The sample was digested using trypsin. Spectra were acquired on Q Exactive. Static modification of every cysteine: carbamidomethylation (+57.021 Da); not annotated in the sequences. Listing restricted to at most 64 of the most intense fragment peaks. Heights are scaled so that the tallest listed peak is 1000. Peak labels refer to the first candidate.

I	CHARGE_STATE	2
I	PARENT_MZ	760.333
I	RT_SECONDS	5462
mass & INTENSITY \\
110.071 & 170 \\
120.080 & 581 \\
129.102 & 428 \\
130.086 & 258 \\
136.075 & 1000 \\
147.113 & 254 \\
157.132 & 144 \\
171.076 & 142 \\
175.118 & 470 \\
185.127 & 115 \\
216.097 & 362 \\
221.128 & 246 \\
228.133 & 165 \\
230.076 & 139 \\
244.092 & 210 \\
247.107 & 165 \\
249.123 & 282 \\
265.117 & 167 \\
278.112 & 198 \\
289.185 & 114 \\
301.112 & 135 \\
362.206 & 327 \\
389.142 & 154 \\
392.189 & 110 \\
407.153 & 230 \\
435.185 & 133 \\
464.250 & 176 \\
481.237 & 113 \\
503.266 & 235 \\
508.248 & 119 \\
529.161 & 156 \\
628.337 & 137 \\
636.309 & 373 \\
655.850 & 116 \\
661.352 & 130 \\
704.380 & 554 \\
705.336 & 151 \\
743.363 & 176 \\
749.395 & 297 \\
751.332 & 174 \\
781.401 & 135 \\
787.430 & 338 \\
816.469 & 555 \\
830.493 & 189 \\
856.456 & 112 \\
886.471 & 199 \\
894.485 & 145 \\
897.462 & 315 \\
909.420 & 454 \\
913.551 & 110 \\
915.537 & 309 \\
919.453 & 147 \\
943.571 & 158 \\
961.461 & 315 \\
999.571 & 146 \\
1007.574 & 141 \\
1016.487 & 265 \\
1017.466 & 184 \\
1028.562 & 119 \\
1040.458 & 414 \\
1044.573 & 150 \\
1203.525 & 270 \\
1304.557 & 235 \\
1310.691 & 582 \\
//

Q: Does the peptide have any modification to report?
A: No, none.

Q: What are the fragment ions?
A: 120.080 = imm(F), 136.075 = imm(Y), 175.118 = y1, 216.097 = b2, 508.248 = y4, 636.309 = y6, 749.395 = y7, 751.332 = precursor-H2O(2+), 909.420 = y8, 1040.458 = y9, 1203.525 = y10, 1304.557 = y11

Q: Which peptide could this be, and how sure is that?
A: QSTYMCLGAFADR (secure, 99%)

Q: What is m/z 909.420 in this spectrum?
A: That's y8 at m/z 909.420, in other words the last 8 residues (CLGAFADR), charge 1+.

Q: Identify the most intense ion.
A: Ion: imm(Y). m/z: 136.075. Corresponds to the immonium ion of tyrosine.

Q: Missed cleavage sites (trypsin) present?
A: No missed sites.

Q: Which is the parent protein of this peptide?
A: Vitellogenin (MEDL_8662, A0A8S3QDI8), residues 505 to 517; it is shared, with other genes numbering 1.